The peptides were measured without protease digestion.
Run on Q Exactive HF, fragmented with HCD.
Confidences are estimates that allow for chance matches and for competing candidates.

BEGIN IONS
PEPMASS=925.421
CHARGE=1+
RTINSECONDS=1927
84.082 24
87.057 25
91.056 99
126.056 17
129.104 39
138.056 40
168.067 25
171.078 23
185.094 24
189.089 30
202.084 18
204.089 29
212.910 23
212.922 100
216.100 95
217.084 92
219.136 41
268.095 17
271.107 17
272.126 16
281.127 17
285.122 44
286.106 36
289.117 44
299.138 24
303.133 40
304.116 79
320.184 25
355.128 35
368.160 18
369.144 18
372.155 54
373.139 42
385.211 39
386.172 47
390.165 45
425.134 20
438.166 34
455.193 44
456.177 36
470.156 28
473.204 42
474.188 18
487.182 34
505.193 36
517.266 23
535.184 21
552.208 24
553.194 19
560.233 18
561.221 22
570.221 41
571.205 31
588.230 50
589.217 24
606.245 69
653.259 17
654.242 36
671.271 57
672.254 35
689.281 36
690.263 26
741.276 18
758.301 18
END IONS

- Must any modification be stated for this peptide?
  No, none to report.

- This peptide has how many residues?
  Its length is 9 residues.

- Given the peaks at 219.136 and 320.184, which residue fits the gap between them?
  gap=101.048; residue=threonine (T); residue mass=101.048

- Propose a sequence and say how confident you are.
  SESSNTTSL
Confidence: 0.99
Other contenders: -

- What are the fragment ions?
  219.136 (y2), 320.184 (y3), 217.084 (b2), 304.116 (b3), 505.193 (b5), 606.245 (b6), 517.266 (y5-18), 373.139 (b4-18), 487.182 (b5-18), 588.230 (b6-18), 589.217 (b6-17), 689.281 (b7-18), 690.263 (b7-17), 189.089 (a2), 271.107 (int SSN-18), 285.122 (int SNT-18), 289.117 (int SSN), 303.133 (int SNT), 390.165 (int SSNT), 87.057 (Imm-N)

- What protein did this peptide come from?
  Protein TALPID3 (KIAA0586, Q9BVV6), residues 381 to 389.

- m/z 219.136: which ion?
  The ion observed at m/z 219.136 is y2. It represents the last 2 residues (SL), charge 1+.